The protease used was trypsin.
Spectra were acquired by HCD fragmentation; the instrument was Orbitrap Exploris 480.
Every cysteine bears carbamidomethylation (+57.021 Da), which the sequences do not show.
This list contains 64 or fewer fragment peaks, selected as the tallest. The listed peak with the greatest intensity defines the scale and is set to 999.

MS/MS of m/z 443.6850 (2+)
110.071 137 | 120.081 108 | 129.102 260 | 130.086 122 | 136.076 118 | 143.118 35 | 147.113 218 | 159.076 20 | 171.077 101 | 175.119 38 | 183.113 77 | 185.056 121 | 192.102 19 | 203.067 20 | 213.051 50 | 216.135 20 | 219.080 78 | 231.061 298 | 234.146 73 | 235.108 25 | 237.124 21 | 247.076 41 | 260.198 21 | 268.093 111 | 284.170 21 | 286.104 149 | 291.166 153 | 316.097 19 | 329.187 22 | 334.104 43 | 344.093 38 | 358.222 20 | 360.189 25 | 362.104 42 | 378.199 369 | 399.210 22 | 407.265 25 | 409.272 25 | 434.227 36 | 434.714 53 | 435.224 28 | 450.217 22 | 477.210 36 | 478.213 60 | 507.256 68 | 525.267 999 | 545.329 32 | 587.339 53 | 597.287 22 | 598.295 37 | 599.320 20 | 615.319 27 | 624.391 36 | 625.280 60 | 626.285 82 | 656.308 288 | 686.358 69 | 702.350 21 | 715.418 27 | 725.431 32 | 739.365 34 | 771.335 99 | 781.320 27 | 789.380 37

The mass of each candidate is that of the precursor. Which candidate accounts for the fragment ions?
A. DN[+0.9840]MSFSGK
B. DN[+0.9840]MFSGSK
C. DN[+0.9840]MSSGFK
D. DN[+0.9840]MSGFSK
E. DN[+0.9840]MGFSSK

It's B: DN[+0.9840]MFSGSK. Matched b and y ion counts: 7 for A, 9 for B, 6 for C, 7 for D and 7 for E.

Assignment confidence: 99%
Labelled peaks:
120.081,F immonium
129.102,y1-H2O
130.086,y1-NH3
147.113,y1
203.067,a2
213.051,b2-H2O
216.135,y2-H2O
219.080,internal-N[+0.9840]M-CO
231.061,b2
234.146,y2
235.108,internal-FS
247.076,internal-N[+0.9840]M
291.166,y3
334.104,a3
344.093,b3-H2O
360.189,y4-H2O
362.104,b3
378.199,y4
507.256,y5-H2O
525.267,y5
656.308,y6
771.335,y7